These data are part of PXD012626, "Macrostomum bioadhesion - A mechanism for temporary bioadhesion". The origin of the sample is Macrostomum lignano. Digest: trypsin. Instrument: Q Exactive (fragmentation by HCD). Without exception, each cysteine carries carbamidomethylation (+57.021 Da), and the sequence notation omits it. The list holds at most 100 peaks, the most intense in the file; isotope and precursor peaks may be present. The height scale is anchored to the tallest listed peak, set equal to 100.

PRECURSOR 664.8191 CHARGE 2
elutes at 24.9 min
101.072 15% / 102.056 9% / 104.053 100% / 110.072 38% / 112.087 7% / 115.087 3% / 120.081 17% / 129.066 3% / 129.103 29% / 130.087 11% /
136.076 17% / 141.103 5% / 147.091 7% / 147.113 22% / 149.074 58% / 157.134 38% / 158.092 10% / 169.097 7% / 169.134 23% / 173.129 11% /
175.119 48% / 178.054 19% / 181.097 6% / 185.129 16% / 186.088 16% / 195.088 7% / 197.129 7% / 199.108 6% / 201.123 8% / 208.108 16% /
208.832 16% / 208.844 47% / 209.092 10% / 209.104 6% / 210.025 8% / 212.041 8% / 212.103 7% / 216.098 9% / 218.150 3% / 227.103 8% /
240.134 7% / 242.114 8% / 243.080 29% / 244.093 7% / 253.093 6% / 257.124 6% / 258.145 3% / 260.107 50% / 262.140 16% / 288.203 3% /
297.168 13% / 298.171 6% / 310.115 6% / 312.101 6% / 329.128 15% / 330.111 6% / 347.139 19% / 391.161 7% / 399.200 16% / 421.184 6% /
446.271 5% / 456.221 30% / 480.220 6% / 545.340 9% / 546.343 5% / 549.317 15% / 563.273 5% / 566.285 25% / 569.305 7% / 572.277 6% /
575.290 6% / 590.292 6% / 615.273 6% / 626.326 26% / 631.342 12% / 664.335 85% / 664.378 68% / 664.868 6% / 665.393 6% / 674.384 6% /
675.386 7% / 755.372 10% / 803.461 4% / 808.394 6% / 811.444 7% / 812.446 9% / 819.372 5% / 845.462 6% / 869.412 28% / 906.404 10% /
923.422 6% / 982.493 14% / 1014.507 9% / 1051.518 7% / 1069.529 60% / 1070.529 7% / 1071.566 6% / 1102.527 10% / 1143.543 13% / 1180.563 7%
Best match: MQSLNEGLGHDK (prob. 99%)
Modified residues: none; Elemental formula: C54H89N17O20S; Calculated monoisotopic mass: 1327.6190 Da; Precursor mass error: +3.5 ppm; Share of listed intensity explained: 39%; Bonds covered: 10 of 11; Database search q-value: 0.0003; Stretches of unproven order: M1-Q2
Annotation: 101.07 imm(Q); 102.06 imm(E); 104.05 imm(M); 110.07 imm(H); 129.10 y1-H2O; 130.09 y1-NH3; 147.11 y1; 243.08 b2-NH3; 260.11 b2; 262.14 y2; 310.12 int. GHD; 329.13 b3-H2O; 330.11 b3-NH3; 347.14 b3; 399.20 y3; 456.22 y4; 569.31 y5; 590.29 y11-H2O²⁺; 626.33 y6; 755.37 y7; 869.41 y8; 982.49 y9; 1051.52 y10-H2O; 1069.53 y10; 1070.53 y10 iso1; 1180.56 y11-NH3